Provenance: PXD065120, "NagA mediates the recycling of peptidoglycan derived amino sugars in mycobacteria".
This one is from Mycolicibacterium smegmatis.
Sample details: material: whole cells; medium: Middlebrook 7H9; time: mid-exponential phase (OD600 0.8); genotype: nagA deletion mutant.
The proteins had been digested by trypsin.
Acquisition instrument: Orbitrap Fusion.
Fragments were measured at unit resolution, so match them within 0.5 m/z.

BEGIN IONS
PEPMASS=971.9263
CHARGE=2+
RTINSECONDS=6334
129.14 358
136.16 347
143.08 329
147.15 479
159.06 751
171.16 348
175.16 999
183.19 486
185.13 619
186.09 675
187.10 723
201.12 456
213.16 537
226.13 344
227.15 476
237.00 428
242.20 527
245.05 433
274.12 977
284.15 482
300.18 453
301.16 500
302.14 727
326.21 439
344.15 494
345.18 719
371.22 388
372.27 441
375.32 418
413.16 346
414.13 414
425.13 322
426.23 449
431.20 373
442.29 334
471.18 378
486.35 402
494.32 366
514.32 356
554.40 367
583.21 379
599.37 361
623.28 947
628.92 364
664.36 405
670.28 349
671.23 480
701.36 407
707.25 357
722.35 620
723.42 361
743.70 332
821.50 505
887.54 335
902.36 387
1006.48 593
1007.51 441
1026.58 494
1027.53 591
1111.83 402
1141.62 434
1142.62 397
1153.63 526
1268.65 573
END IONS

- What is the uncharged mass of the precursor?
  Multiplying (m/z − 1.00728) by 2 gives a neutral mass of 1941.838 Da.

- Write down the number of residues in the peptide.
  16 residues long.

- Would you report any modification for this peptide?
  No, nothing to report.

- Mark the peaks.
  175.16	y1 +R
345.18	y3 +AV
623.28	y5 +YD
722.35	y6 +V
1006.48	y9 +GQV
1153.63	y10 +F
1268.65	y11 +D
302.14	b2 +DW
431.20	b3 +E
413.16	b3-18
274.12	a2 or y2
821.50	y7 or y14^2+
136.16	immonium Y
159.06	immonium W
723.42	y6 isotope
1007.51	y9 isotope

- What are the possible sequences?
  DWEDEDFGQVVYDAVR
Assignment confidence: 0.99

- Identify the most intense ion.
  The signal at m/z 175.16 is annotated y1: the last residue (R), charge 1+.

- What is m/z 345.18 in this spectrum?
  m/z 345.18 is identified as y3, representing the last 3 residues (AVR), charge 1+.

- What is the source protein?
  Glucose-6-phosphate 1-dehydrogenase (zwf, I7G198), residues 73 to 88.